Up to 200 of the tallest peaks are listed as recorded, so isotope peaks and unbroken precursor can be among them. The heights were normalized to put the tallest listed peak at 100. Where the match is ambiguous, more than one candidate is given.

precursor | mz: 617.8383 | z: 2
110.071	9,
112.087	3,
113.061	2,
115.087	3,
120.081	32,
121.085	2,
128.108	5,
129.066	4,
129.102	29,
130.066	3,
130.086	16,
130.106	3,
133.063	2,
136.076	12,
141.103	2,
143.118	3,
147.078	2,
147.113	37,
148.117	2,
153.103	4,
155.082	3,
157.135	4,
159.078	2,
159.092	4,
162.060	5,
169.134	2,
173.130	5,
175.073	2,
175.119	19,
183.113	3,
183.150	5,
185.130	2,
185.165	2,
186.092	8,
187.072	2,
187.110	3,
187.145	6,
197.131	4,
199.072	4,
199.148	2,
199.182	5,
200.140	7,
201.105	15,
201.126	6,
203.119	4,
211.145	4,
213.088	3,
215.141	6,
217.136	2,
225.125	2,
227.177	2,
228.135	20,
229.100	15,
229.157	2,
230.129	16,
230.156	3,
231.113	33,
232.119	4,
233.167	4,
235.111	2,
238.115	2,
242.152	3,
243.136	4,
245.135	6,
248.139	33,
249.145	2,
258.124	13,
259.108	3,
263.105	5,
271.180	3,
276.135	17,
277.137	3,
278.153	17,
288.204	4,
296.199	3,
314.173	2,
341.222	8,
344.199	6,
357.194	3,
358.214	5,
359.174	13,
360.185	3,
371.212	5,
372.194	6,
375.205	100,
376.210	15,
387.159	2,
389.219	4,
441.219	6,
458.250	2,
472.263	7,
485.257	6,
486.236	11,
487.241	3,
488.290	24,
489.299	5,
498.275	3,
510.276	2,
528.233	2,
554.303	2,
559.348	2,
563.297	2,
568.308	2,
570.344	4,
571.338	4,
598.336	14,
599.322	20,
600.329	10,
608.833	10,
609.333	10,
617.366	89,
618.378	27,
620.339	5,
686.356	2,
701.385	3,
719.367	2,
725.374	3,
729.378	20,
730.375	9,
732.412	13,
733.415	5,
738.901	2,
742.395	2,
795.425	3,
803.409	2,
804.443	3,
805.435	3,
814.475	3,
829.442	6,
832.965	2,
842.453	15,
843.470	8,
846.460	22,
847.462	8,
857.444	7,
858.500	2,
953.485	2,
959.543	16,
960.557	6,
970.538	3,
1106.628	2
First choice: QFINLMLPMK 0.99
Precursor mass error: +0.5 ppm | Bond coverage: 7 of 9 | Measured neutral mass: 1233.662 Da
What each peak is: 120.081 [immonium F], 121.085 [immonium F 13C], 129.102 [y1-18], 130.086 [y1-17], 130.106 [y1-18 13C], 147.113 [y1], 148.117 [y1 13C], 183.150 [int. LP-28], 200.140 [int. IN-28], 201.105 [int. PM-28], 211.145 [int. LP], 228.135 [int. IN], 229.100 [int. PM], 248.139 [a2], 249.145 [a2 13C], 258.124 [b2-18], 259.108 [b2-17], 276.135 [b2], 277.137 [b2 13C], 278.153 [y2], 357.194 [y3-18], 358.214 [int. LML], 359.174 [int. NLM], 371.212 [b3-18], 372.194 [b3-17], 375.205 [y3], 376.210 [y3 13C], 389.219 [b3], 472.263 [int. INLM], 486.236 [b4-17], 487.241 [b4-17 13C], 488.290 [y4], 598.336 [b5-18], 599.322 [b5-17], 600.329 [b5-17 13C], 608.833 [precursor-18^2+], 609.333 [precursor-18^2+ 13C], 729.378 [b6-18], 730.375 [b6-18 13C], 732.412 [y6], 733.415 [y6 13C], 842.453 [b7-18], 846.460 [y7], 847.462 [y7 13C], 959.543 [y8]

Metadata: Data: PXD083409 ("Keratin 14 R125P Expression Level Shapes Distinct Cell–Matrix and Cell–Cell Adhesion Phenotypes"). The material is from Homo sapiens. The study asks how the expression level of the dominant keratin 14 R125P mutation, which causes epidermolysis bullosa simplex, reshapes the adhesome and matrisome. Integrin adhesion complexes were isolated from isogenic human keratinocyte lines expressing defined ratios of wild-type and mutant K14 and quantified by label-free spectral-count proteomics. Sample details: material: integrin adhesion complexes from keratinocytes; time: 72 h culture; extract: DTBP-crosslinked integrin adhesion complex isolation, in-gel trypsin digestion. The digesting enzyme was trypsin. The instrument used was Q Exactive HF.